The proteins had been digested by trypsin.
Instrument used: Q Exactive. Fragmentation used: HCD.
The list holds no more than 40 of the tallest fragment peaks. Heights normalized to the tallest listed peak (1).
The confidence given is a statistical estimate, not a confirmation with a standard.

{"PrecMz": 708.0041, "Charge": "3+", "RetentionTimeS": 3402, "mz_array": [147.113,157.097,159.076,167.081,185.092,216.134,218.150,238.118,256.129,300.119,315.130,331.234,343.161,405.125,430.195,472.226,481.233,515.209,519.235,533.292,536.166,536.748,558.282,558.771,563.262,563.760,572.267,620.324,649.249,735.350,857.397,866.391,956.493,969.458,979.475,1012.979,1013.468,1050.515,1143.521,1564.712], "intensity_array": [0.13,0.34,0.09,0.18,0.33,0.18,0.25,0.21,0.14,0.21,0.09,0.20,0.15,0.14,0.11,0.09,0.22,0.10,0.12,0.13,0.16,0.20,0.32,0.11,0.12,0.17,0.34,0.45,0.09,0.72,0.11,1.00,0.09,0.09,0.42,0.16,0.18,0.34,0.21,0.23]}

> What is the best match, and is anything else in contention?
PSASSKPSDSQALMDSSDIAK 99%

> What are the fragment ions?
y1 at 147.113 | a2 at 157.097 | internal SA at 159.076 | b2-H2O at 167.081 | b2 at 185.092 | internal SK at 216.134 | y2 at 218.150 | b3-H2O at 238.118 | b3 at 256.129 | internal PSD at 300.119 | y3 at 331.234 | b4 at 343.161 | internal DSSD at 405.125 | b5 at 430.195 | y9-H2O²⁺ at 481.233 | internal PSDSQ at 515.209 | y5 at 533.292 | b11²⁺ at 536.748 | b6 at 558.282 | b12-H2O²⁺ at 563.262 | b12-H2O²⁺+i at 563.760 | b12²⁺ at 572.267 | y6 at 620.324 | y7 at 735.350 | b9 at 857.397 | y8 at 866.391 | y19²⁺ at 969.458 | y9 at 979.475 | y20²⁺ at 1012.979 | y10 at 1050.515 | b12 at 1143.521 | y15 at 1564.712

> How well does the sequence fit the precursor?
We calculate m/z 708.0038, so the error is +0.4 ppm.

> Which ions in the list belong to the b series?
b2, b3, b4, b5, b6, b9, b11 and b12.